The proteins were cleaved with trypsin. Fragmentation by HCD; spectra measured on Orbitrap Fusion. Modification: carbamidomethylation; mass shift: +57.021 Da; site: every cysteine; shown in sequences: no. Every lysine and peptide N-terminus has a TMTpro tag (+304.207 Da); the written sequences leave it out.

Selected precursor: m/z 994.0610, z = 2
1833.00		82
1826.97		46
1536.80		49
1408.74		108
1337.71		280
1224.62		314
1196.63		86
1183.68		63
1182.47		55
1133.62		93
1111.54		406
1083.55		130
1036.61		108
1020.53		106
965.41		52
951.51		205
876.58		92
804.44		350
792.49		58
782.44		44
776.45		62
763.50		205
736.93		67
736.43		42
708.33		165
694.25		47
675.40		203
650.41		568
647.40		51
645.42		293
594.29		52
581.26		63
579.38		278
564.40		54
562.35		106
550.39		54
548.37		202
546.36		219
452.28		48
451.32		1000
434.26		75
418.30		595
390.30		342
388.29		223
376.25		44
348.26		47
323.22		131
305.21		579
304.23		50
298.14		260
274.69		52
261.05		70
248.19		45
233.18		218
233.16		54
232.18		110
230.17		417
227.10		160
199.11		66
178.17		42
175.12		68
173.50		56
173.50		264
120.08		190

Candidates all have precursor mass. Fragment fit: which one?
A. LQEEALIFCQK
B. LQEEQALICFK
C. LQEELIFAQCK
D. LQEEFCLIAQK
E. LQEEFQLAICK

D = LQEEFCLIAQK.

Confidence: 0.99
Fragment ions: 120.08 [imm(F)]; 305.21 [intact tag]; 390.30 [a1]; 418.30 [b1]; 451.32 [y1]; 546.36 [b2]; 562.35 [y2-NH3]; 579.38 [y2]; 647.40 [a3]; 650.41 [y3]; 675.40 [b3]; 763.50 [y4]; 776.45 [a4]; 804.44 [b4]; 876.58 [y5]; 951.51 [b5]; 1036.61 [y6]; 1083.55 [a6]; 1111.54 [b6]; 1183.68 [y7]; 1196.63 [a7]; 1224.62 [b7]; 1337.71 [b8]; 1408.74 [b9]; 1536.80 [b10]